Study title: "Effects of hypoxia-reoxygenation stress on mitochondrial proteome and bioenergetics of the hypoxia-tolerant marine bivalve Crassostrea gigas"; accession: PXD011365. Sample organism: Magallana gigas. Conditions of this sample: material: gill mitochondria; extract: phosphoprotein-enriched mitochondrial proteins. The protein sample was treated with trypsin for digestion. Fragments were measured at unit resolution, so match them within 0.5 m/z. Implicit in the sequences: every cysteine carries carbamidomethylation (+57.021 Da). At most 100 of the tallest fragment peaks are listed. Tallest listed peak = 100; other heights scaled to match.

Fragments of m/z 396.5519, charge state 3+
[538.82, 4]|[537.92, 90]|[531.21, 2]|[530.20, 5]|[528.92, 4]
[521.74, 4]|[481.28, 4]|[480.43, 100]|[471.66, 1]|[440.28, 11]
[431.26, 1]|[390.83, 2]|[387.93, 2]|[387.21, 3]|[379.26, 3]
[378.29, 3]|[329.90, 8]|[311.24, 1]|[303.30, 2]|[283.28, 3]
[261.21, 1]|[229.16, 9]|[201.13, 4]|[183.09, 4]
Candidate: IDWDLLEKR [0.99]
Formula: C54H86N14O16
Theoretical neutral mass: 1186.6346 Da
Mass error: -0.6 ppm
Explained intensity: 82%
Backbone bonds with an ion: 3 of 8
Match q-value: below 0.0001
Neutral mass: 1186.634 Da
Stretches of unproven order: W3-D4, L5-R9
Fragment ions: 480.43 y(7)++; 537.92 y(8)++; 229.16 b(2); 329.90 y(5)++; 530.20 b(4); 201.13 a(2); 528.92 y(8)-H2O++; 531.21 b(4) iso1